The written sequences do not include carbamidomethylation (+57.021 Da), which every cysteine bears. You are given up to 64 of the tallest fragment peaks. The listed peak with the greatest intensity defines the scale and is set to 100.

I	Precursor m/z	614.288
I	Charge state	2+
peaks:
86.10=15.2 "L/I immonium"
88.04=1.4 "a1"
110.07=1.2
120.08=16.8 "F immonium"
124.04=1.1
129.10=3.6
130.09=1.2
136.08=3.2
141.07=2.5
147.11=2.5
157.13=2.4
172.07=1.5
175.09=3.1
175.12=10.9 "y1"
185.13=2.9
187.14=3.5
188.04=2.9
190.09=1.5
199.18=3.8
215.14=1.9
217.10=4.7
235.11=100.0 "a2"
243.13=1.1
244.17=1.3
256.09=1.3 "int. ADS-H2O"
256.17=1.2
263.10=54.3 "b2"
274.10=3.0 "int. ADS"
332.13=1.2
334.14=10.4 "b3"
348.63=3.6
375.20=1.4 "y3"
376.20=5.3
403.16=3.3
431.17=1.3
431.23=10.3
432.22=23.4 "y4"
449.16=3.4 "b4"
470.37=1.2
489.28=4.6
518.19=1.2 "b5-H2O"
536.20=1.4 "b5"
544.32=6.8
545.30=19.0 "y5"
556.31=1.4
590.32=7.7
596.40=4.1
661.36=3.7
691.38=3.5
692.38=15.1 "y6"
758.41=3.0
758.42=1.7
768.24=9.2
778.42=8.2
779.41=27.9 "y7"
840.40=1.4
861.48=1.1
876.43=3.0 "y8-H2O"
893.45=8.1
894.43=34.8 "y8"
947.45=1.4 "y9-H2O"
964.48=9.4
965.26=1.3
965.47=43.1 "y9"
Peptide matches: {"DFADSFLGAQ[Deamidated]R": 0.98}
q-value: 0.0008; Residues whose order the peaks leave open: D1-F2, A9-Q10

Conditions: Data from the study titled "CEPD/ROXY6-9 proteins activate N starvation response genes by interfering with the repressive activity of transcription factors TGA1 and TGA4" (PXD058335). Taxonomy: Arabidopsis thaliana. Conditions of this sample: strain: Col-0; material: root; treatment: biotin 150 µM, 1 h; extract: streptavidin pull-down of biotinylated proteins. Digested with trypsin. Instrument = Q Exactive HF. Processing: isotope clusters collapsed and converted to charge 1; other peaks left as measured.